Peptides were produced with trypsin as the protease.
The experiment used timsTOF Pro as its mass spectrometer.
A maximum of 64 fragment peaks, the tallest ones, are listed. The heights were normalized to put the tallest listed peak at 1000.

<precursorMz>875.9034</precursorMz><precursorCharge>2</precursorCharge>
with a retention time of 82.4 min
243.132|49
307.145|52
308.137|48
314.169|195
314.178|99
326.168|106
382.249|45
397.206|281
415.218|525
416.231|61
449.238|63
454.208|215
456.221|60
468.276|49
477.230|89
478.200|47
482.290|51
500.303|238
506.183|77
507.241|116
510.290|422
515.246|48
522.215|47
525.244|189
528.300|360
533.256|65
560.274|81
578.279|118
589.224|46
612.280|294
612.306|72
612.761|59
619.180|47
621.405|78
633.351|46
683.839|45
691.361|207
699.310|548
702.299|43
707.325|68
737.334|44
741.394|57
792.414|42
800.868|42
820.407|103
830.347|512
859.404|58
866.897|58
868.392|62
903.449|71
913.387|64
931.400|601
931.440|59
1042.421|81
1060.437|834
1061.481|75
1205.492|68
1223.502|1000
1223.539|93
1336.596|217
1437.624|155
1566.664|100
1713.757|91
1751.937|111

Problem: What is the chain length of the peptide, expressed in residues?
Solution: The peptide is 15 residues long.

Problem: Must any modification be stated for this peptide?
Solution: Yes, as follows: carbamidomethylation on C14.

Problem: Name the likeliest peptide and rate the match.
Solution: ALETLYETMSSAFC(cam)K
Match probability: 99%

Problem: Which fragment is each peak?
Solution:
307.15 → y2+
454.21 → y3+
525.24 → y4+
612.28 → y5+
699.31 → y6+
830.35 → y7+
931.40 → y8+
1060.44 → y9+
1223.50 → y10+
1336.60 → y11+
1437.62 → y12+
1566.66 → y13+
314.17 → b3+
415.22 → b4+
528.30 → b5+
691.36 → b6+
820.41 → b7+
913.39 → y8-H2O+
1042.42 → y9-H2O+
522.22 → y9-NH3++
1205.49 → y10-H2O+
397.21 → b4-H2O+
510.29 → b5-H2O+
903.45 → b8-H2O+
500.30 → a5+
792.41 → a7+
866.90 → p-H2O++
243.13 → internal LE
507.24 → internal ETLY

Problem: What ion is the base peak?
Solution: The signal at m/z 1223.502 corresponds to y10+, namely the last 10 residues (YETMSSAFCK), charge 1+.

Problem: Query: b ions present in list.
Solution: b3, b4, b5, b6 and b7.

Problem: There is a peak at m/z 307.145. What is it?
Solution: The signal at m/z 307.145 is annotated y2+: the last 2 residues (CK), charge 1+.